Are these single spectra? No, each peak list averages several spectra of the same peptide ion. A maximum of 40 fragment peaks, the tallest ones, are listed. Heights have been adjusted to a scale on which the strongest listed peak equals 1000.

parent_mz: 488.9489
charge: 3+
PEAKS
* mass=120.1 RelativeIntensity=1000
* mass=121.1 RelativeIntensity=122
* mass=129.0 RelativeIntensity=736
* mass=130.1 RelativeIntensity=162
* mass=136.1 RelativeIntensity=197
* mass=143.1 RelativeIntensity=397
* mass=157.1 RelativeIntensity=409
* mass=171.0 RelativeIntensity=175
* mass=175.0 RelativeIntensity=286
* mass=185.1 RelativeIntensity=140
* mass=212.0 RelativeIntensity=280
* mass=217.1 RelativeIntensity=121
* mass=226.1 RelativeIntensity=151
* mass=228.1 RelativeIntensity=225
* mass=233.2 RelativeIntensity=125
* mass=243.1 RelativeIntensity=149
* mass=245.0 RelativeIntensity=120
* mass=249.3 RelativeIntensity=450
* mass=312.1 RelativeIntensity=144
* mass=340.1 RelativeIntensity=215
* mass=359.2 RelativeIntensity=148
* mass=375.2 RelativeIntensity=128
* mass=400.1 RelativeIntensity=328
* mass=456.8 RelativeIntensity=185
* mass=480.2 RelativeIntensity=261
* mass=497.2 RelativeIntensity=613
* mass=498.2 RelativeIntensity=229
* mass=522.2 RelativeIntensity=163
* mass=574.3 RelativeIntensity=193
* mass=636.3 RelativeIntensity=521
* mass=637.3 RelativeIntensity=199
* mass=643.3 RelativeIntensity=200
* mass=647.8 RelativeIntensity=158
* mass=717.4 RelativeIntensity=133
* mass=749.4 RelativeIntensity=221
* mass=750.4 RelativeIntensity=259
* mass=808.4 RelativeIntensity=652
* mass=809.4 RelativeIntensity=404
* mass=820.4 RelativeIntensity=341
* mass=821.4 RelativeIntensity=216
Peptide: GLFPNKPTLPAGPR
Posterior probability: 0.90
Explained intensity: 51%; Cleavages seen: 6 of 13; Protein's organism: Zea mays
Labelled peaks: 120.1 -> Imm-F; 143.1 -> a2; 157.1 -> y1-H2O; 171.0 -> b2; 175.0 -> y1; 249.3 -> y5²⁺; 312.1 -> y3-NH3; 400.1 -> y4; 480.2 -> y5-NH3; 497.2 -> y5; 498.2 -> y5 13C; 574.3 -> y11²⁺; 647.8 -> y12²⁺; 808.4 -> y8; 809.4 -> y8 13C

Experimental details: The sample derives from Zea mays. The data were collected using HCD fragmentation. Fragment m/z values are accurate only to about 0.5.